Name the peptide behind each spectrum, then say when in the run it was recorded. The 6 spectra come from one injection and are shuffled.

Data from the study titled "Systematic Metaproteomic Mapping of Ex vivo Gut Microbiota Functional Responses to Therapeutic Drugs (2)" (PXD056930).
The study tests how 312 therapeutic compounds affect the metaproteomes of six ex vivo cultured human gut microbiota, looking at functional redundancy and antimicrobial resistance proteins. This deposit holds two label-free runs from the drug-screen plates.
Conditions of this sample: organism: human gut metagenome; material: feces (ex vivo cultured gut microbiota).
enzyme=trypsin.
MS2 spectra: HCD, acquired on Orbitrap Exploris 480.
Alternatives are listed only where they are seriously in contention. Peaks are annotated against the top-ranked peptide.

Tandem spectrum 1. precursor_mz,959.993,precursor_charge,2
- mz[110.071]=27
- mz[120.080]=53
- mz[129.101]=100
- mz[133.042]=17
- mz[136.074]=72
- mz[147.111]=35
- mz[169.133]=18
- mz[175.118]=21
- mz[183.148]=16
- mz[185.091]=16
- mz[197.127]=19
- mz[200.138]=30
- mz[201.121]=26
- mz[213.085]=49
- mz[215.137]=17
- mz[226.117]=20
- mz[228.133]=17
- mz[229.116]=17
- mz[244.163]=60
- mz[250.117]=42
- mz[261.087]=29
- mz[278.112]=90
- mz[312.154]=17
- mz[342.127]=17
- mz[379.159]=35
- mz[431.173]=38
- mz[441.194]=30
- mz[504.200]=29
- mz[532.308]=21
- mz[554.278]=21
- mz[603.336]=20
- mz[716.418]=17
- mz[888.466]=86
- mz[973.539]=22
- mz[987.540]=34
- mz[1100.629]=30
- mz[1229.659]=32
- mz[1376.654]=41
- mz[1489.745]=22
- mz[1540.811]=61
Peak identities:
ion	m/z
y1	147.111
y5	532.308
y6	603.336
y7	716.418
y9	888.466
y10	987.540
y11	1100.629
y12	1229.659
y15	1540.811
b2	278.112
b3	379.159
y1-H2O	129.101
b2-NH3	261.087
a2	250.117
internal PD-CO	185.091
internal TL-H2O	197.127
internal LN-CO	200.138
internal VE-CO	201.121
internal PD	213.085
internal TL	215.137
internal LN	228.133
internal VE	229.116
internal PDV	312.154
internal PDVE	441.194
internal PDVEL	554.278
imm Y	136.074
Assignment: NYTPDVELVGDIAGTLNK (confidence 0.99)
Recorded at 50.7 min

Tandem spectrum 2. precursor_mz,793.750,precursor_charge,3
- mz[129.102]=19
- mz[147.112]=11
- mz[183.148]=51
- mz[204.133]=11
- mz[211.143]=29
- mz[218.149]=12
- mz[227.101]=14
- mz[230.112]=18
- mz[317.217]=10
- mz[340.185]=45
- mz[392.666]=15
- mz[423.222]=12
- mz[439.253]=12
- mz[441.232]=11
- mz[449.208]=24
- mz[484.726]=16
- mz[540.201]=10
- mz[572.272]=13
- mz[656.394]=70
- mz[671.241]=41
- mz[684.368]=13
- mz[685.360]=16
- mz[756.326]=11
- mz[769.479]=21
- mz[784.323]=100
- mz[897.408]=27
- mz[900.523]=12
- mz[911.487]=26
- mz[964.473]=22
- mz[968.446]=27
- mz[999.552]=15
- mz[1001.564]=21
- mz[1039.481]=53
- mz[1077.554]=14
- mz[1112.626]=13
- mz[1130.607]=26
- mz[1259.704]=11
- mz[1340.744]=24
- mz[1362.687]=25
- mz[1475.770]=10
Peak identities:
ion	m/z
y1	147.112
y2	218.149
y3	317.217
y6	656.394
y7	769.479
y8	900.523
y9	1001.564
y10	1130.607
y12	1340.744
b5	540.201
b6	671.241
b7	784.323
b7(2+)	392.666
b8	897.408
b8(2+)	449.208
b9	968.446
b9(2+)	484.726
b10	1039.481
y1-H2O	129.102
a7	756.326
internal PI-CO	183.148
internal PI	211.143
internal PE	227.101
internal PIE	340.185
internal PEIV	439.253
internal PIET	441.232
internal PIETM	572.272
internal PIETMI	685.360
Assignment: HGETDMIIAAPIETMIPEIVAK (confidence 0.99)
Recorded at 55.0 min

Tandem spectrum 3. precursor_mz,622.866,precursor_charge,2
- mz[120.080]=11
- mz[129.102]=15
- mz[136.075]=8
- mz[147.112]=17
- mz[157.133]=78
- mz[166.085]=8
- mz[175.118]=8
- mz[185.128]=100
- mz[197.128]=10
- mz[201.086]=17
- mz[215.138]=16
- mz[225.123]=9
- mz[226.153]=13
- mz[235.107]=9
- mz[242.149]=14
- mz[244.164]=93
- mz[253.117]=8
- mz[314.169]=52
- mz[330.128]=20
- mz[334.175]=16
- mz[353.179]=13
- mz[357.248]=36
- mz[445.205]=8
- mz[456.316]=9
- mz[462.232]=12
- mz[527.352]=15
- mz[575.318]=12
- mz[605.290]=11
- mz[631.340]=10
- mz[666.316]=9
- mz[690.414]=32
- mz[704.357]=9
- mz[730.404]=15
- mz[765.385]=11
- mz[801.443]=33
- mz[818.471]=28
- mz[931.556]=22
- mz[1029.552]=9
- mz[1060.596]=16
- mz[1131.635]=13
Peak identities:
ion	m/z
y1	147.112
y2	244.164
y3	357.248
y4	456.316
y5	527.352
y6	690.414
y7	818.471
y8	931.556
y9	1060.596
y10	1131.635
b2	185.128
b3	314.169
y1-H2O	129.102
y2-H2O	226.153
y7-NH3	801.443
a2	157.133
internal AE	201.086
internal YA	235.107
internal LQ	242.149
internal YAV	334.175
internal QYAV	462.232
imm Y	136.075
Assignment: LAELQYAVLPK (confidence 0.99)
Likely also present: VDDLAVDLVER, charge 2, m/z 622.33; its peaks: y1 175.118, b3 330.128, y5 631.340, y6 730.404, y9 1029.552
Recorded at 37.0 min

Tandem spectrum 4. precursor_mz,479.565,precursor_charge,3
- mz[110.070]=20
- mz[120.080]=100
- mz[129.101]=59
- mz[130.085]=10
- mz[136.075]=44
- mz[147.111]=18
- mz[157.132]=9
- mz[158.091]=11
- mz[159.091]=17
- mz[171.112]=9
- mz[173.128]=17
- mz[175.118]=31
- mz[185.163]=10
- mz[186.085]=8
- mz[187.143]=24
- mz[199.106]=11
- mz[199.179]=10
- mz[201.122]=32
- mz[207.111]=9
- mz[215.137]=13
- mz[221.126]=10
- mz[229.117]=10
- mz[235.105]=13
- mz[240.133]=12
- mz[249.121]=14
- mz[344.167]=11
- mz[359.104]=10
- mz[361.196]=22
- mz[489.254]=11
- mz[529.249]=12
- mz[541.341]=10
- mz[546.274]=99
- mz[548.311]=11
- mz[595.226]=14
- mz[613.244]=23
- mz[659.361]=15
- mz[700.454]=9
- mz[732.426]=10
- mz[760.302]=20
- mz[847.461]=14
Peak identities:
ion	m/z
y1	175.118
y2	361.196
y3	489.254
y4	546.274
y5	659.361
y1-NH3	158.091
y2-NH3	344.167
y4-NH3	529.249
b5-H2O	613.244
internal LG	171.112
internal GQ	186.085
imm F	120.080
imm W	159.091
Assignment: EDEKEFLGQWR (confidence 0.99)
Recorded at 33.5 min

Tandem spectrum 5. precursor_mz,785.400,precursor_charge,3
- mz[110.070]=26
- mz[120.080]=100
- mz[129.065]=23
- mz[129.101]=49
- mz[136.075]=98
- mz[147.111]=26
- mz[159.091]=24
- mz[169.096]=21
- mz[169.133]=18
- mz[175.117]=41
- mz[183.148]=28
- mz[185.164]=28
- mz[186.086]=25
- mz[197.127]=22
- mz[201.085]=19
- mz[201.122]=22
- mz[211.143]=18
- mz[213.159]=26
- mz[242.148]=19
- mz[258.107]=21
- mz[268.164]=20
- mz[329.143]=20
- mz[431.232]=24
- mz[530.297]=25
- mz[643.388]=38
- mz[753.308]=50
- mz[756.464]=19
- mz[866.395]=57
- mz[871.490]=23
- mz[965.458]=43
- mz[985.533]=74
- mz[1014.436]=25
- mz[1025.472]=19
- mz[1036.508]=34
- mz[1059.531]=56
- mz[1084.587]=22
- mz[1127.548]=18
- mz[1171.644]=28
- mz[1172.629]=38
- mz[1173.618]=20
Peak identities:
ion	m/z
y1	175.117
y4	431.232
y5	530.297
y6	643.388
y7	756.464
y8	871.490
y9	985.533
y10	1084.587
y11	1171.644
b7	753.308
b8	866.395
b9	965.458
b10	1036.508
internal VND	329.143
imm H	110.070
Assignment: HDTVGQDLVAM[+15.9949]SVNDILVQGAR (confidence 0.99)
Recorded at 50.5 min

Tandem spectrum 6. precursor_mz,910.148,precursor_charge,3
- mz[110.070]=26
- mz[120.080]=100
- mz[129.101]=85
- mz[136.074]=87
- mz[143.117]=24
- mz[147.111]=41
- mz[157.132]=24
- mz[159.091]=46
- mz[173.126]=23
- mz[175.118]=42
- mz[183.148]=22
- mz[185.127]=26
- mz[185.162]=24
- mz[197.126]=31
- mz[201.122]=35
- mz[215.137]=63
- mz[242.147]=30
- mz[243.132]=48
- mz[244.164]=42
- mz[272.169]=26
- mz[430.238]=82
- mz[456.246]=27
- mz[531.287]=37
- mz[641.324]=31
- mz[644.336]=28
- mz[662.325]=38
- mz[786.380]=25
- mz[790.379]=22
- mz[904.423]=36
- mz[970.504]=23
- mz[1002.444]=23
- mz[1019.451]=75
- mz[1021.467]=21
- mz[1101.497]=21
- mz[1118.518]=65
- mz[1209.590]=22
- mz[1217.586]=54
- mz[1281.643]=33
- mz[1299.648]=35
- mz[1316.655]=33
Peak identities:
ion	m/z
y1	175.118
y4	430.238
y5	531.287
y6	662.325
y7	790.379
y8	904.423
y9	1019.451
y10	1118.518
y11	1217.586
y12	1316.655
b2	243.132
b8	970.504
b11	1299.648
y10-NH3	1101.497
b11-H2O	1281.643
b11-H2O(2+)	641.324
a2	215.137
Assignment: EILEDEKLVETIVVVDNQMTPSAR (confidence 0.90)
Recorded at 54.9 min